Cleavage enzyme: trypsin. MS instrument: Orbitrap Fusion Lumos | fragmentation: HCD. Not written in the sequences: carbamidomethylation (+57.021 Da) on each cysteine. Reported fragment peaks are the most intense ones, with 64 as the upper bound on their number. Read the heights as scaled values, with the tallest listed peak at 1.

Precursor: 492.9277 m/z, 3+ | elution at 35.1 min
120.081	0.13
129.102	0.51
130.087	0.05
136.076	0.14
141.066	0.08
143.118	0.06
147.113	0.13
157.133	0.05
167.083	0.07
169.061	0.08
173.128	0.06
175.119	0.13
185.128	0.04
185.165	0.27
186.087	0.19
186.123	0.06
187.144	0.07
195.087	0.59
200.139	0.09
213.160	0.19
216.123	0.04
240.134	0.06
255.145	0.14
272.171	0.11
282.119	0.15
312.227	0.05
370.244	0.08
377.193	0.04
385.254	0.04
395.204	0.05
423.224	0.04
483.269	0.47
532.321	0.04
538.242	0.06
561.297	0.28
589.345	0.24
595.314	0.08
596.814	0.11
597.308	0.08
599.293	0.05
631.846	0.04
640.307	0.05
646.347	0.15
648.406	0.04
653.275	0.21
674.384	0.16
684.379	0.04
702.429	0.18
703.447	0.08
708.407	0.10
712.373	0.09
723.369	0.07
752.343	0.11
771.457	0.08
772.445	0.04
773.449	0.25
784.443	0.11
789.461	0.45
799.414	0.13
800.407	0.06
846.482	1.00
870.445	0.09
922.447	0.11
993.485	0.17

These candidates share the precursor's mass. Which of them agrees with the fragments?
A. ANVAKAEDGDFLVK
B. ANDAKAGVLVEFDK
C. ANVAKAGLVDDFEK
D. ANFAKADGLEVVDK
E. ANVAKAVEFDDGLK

Option C, ANVAKAGLVDDFEK. Matched b and y fragment ions: 8 for A, 4 for B, 11 for C, 3 for D and 7 for E.

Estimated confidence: high, 99%
Fragment matches: 120.081 imm. F, 129.102 y1-H2O, 130.087 y1-NH3, 147.113 y1, 169.061 b2-NH3, 186.087 b2, 370.244 int. VAKA, 423.224 y3, 538.242 y4, 561.297 y10^2, 595.314 b7-NH3, 596.814 y11^2, 646.347 y12^2, 653.275 y5, 708.407 b8-NH3, 752.343 y6, 922.447 y8, 993.485 y9
Looks chimeric with: HGSLGFLPR [z=2] - 175.119 y1, 195.087 b2, 272.171 y2, 282.119 b3, 385.254 y3, 395.204 b4, 532.321 y4, 589.345 y5, 599.293 b6, 702.429 y6, 712.373 b7, 789.461 y7, 846.482 y8